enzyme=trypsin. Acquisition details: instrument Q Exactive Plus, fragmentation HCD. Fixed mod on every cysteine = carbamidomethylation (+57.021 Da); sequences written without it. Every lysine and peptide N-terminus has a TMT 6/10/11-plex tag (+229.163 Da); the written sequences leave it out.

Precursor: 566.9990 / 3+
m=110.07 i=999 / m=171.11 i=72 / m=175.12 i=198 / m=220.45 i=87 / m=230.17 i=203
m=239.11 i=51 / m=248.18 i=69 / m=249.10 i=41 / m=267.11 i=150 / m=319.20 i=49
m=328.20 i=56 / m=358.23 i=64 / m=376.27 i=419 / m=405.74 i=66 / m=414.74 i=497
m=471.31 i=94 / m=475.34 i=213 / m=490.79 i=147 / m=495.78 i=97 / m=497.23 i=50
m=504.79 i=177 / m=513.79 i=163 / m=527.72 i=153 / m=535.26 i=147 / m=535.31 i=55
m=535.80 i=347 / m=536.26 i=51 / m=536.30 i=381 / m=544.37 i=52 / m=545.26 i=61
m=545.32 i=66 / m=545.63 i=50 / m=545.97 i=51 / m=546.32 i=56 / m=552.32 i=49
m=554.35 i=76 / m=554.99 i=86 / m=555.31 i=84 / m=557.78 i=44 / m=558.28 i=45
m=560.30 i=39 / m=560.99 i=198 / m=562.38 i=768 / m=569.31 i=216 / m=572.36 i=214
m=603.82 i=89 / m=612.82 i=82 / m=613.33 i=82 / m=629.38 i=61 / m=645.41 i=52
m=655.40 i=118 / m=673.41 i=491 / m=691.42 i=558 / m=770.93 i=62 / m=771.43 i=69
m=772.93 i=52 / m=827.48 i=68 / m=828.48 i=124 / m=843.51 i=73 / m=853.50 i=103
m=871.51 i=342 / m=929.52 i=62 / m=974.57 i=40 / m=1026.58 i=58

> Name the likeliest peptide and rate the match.
GALTTPTHESVK, probability 0.99

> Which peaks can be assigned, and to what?
* 110.07 = imm(H)
* 562.38 = y3
* 691.42 = y4
* 414.74 = y5^2+
* 673.41 = b5
* 376.27 = y1
* 871.51 = b7
* 569.31 = b9^2+
* 572.36 = b4
* 475.34 = y2
* 230.17 = tag ion
* 560.99 = precursor-H2O^3+
* 504.79 = b8^2+
* 513.79 = y7^2+
* 267.11 = internal HE
* 828.48 = y5
* 655.40 = b5-H2O
* 853.50 = b7-H2O
* 495.78 = b8-H2O^2+
* 471.31 = b3
* 603.82 = b10-H2O^2+
* 555.31 = y8-H2O^2+
* 612.82 = b10^2+
* 613.33 = b10^2+ isotope
* 554.35 = b4-H2O
* 843.51 = a7
* 405.74 = y5-H2O^2+
* 358.23 = b2
* 929.52 = y6
* 1026.58 = y7
* 645.41 = a5
* 544.37 = y3-H2O
* 239.11 = internal TH
* 249.10 = internal HE-H2O
* 560.30 = b9-H2O^2+

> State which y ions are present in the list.
y1, y2, y3, y4, y5, y6 and y7.

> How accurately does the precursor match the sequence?
The error is +2.0 ppm relative to the theoretical m/z of 566.9979.